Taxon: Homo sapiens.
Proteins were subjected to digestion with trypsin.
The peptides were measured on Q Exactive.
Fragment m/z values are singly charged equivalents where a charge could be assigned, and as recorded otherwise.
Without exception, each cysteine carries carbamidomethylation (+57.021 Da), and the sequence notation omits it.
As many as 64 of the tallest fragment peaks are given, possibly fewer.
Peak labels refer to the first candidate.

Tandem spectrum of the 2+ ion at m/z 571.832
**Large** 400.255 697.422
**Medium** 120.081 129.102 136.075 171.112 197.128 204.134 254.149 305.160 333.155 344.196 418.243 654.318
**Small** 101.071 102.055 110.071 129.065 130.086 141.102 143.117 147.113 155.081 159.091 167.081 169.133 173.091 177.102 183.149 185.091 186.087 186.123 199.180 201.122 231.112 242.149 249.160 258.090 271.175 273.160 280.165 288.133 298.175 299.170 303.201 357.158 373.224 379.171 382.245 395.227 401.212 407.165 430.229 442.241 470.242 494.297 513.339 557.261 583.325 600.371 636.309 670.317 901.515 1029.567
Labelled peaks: y1 +K (147.113); y2 +G (204.134); y3 +V (303.201); y4 +P (400.255); y5 +I (513.339); y6 +S (600.371); y7 +P (697.422); y9 +GF (901.515); y11 +GA (1029.567); b2 +LG (171.112); b3 +A (242.149); b4 +G (299.170); y1-H2O (129.102); y1-NH3 (130.086); y2-H2O (186.123); y4-H2O (382.245); a2 (143.117); a4 (271.175); internal GA-CO (101.071); internal GA (129.065); internal PS-H2O (167.081); internal PV-CO (169.133); internal PS (185.091); internal GAG (186.087); internal PV (197.128); internal SI (201.122); internal PVG (254.149); internal PSI-H2O (280.165); internal PSI (298.175); internal GAGF (333.155); internal PSIP (395.227); internal PSIPV (494.297); immonium F (120.081)
Peptide candidates: {"LGAGFPSIPVGK": "99%"}
Modified residues: none | Molecular formula: C54H87N13O14 | Theoretical neutral mass: 1141.6495 Da | Matched intensity: 65% | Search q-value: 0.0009 | Protein match: Protein LSM14 homolog B (LSM14B, Q9BX40) | Protein's organism: Homo sapiens | Order taken from the database: none